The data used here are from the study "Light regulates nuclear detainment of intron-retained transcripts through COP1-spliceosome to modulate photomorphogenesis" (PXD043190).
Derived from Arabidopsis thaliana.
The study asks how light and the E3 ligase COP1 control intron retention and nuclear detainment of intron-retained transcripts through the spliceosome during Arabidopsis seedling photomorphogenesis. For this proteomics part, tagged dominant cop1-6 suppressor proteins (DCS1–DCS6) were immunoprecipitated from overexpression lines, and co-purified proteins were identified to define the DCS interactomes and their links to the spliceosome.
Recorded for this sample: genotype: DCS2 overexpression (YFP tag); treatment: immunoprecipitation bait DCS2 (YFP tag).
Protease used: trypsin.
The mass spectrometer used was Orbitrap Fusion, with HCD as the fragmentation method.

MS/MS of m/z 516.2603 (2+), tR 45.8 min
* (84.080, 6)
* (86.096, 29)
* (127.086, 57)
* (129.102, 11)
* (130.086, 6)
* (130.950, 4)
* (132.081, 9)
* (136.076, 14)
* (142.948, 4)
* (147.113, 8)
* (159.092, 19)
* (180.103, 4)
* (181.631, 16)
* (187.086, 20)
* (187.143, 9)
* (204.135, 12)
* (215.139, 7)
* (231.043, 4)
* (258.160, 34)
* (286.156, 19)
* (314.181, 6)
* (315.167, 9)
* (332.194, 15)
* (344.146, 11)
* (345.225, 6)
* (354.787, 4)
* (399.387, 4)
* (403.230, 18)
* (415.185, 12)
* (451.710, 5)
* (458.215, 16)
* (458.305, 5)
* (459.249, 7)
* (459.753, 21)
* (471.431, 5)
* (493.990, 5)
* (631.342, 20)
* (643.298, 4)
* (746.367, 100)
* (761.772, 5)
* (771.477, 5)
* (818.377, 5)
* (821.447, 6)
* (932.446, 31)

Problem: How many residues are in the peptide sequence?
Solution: 9 residues long.

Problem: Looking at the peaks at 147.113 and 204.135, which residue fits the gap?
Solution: A residue mass of 57.021, that of glycine (G), matches the observed gap of 57.022.

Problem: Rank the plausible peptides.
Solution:
1. VWDDLAQGK (0.99)

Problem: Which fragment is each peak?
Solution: immonium K-NH3 = 84.080 | immonium L/I = 86.096 | y1-H2O = 129.102 | y1-NH3 = 130.086 | y1 = 147.113 | immonium W = 159.092 | y2 = 204.135 | a2 = 258.160 | b2 = 286.156 | y3-H2O = 314.181 | y3-NH3 = 315.167 | y3 = 332.194 | DDL internal = 344.146 | y4 = 403.230 | DDLA internal = 415.185 | y8-NH3++ = 458.215 | y6 = 631.342 | y7 = 746.367 | y8 = 932.446